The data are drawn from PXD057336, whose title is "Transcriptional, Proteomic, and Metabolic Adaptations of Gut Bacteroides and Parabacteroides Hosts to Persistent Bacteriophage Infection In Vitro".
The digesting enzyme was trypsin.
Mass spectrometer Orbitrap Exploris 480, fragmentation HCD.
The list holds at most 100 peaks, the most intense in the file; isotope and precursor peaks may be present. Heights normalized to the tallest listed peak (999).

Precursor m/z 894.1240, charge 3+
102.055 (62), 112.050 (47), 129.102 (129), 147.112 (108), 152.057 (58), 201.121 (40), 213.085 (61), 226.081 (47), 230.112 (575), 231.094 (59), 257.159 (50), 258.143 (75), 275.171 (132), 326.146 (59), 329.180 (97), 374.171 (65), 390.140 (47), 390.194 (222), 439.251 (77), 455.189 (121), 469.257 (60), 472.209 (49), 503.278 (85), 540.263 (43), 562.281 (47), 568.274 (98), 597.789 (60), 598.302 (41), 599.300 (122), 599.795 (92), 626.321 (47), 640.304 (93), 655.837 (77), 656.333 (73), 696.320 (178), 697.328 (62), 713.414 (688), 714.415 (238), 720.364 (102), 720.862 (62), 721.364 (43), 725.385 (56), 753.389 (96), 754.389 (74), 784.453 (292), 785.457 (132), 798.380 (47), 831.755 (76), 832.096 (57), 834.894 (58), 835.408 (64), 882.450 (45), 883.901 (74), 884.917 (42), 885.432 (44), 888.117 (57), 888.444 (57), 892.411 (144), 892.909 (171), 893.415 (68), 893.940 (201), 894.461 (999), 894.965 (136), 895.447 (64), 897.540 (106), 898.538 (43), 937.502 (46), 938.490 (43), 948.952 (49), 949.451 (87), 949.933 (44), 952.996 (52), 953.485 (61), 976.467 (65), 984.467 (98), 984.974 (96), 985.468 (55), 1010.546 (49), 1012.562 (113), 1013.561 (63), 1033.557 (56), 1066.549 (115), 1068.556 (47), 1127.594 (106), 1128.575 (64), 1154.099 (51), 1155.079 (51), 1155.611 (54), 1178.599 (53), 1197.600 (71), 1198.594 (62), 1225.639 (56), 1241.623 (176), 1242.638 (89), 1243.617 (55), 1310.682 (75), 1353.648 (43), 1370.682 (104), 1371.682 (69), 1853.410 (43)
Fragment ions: 147.112 y(1) +K, 275.171 y(2) +Q, 390.194 y(3) +D, 503.278 y(4) +I, 713.414 y(6) +PL, 784.453 y(7) +A, 897.540 y(8) +L, 1012.562 y(9) +D, 1127.594 y(10) +D, 1241.623 y(11) +N, 1370.682 y(12) +E, 326.146 b(3) +TSH, 455.189 b(4) +E, 568.274 b(5) +I, 696.320 b(6) +Q, 937.502 b(8) +KI, 469.257 b(8)++, 1066.549 b(9) +E, 1197.600 b(10) +M, 599.300 b(10)++, 1310.682 b(11) +L, 655.837 b(11)++, 720.364 b(12)++ +E, 834.894 b(14)++ +ND, 892.411 b(15)++ +D, 948.952 b(16)++ +L, 984.467 b(17)++ +A, 129.102 y(1)-H2O, 257.159 y(2)-H2O, 258.143 y(2)-NH3, 1353.648 y(12)-NH3, 883.901 b(15)-NH3++, 888.117 precursor-H2O+++, 374.171 internal IEM, 439.251 internal PLID, 102.055 imm E, 656.333 b(11)++ isotope, 697.328 b(6) isotope, 714.415 y(6) isotope, 720.862 b(12)++ isotope, 721.364 b(12)++ 2nd isotope, 785.457 y(7) isotope, 888.444 precursor-H2O+++ isotope, 892.909 b(15)++ isotope, 893.415 b(15)++ 2nd isotope, 898.538 y(8) isotope, 949.451 b(16)++ isotope, 984.974 b(17)++ isotope, 985.468 b(17)++ 2nd isotope, 1013.561 y(9) isotope, 1198.594 b(10) isotope, 1371.682 y(12) isotope
Sequence: TSHEIQKIEMLENDDLAPLIDQK (confidence 99%)
Molecular formula: C115H190N30O41S | Theoretical neutral mass: 2679.3425 Da | Error: +2.8 ppm | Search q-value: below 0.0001 | Measured neutral mass: 2679.350 Da